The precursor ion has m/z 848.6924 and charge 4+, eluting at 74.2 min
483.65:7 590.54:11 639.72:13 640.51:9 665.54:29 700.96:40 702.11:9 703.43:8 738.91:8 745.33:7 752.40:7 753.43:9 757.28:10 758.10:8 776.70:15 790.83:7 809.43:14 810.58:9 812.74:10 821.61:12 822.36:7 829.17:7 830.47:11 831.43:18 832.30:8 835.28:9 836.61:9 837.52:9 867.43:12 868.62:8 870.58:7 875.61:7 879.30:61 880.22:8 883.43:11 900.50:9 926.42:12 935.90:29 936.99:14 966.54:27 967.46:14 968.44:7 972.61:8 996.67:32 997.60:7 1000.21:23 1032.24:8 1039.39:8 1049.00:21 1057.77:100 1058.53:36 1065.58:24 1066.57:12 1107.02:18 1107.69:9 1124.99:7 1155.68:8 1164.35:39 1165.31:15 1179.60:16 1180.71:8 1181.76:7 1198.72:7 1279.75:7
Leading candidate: LPLAEEVDVVNVDELDQLAGQDGKVEINELK
ID confidence: confident
Theoretical neutral mass: 3390.7406 Da; Intensity explained: 58%; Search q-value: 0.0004; Neutral mass: 3390.740 Da; Order not fixed by the main ion series: L1-V7, D13-E14, Q17-L18, G20-G23, K24-V25, E26-K31
Fragment assignments:
483.65 7 ?
590.54 11 ?
639.72 13 ?
640.51 9 ?
665.54 29 y12++
700.96 40 y13++
702.11 9 ?
703.43 8 ?
738.91 8 ?
745.33 7 y6+
752.40 7 b7+
753.43 9 ?
757.28 10 ?
758.10 8 ?
776.70 15 y21+++
790.83 7 ?
809.43 14 b15-H2O++ or y22+++
810.58 9 ?
812.74 10 ?
821.61 12 y15++
822.36 7 ?
829.17 7 ?
830.47 11 ?
831.43 18 ?
832.30 8 ?
835.28 9 ?
836.61 9 ?
837.52 9 ?
867.43 12 b8+
868.62 8 b8+ isotope
870.58 7 ?
875.61 7 ?
879.30 61 y16++
880.22 8 ?
883.43 11 ?
900.50 9 ?
926.42 12 ?
935.90 29 y17++
936.99 14 ?
966.54 27 b9+
967.46 14 b9+ isotope
968.44 7 ?
972.61 8 y8+
996.67 32 b18++
997.60 7 ?
1000.21 23 y18++ or y27+++
1032.24 8 b19++
1039.39 8 ?
1049.00 21 ?
1057.77 100 y19++
1058.53 36 ?
1065.58 24 b10+
1066.57 12 b10+ isotope
1107.02 18 y20++
1107.69 9 ?
1124.99 7 ?
1155.68 8 ?
1164.35 39 y21++
1165.31 15 ?
1179.60 16 b11+
1180.71 8 b11+ isotope
1181.76 7 ?
1198.72 7 ?
1279.75 7 ?

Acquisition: Sample details: run type: fraction series; organism: Methanosaeta and Candidatus Velamenicoccus archaeovorus (enrichment culture); material: cells; medium: methanogenic medium with limonene as carbon source; fraction: gel slice 01. Proteins were proteolysed with trypsin. Run on LTQ Orbitrap Velos, fragmented with CID. Fragment tolerance: 0.5 m/z.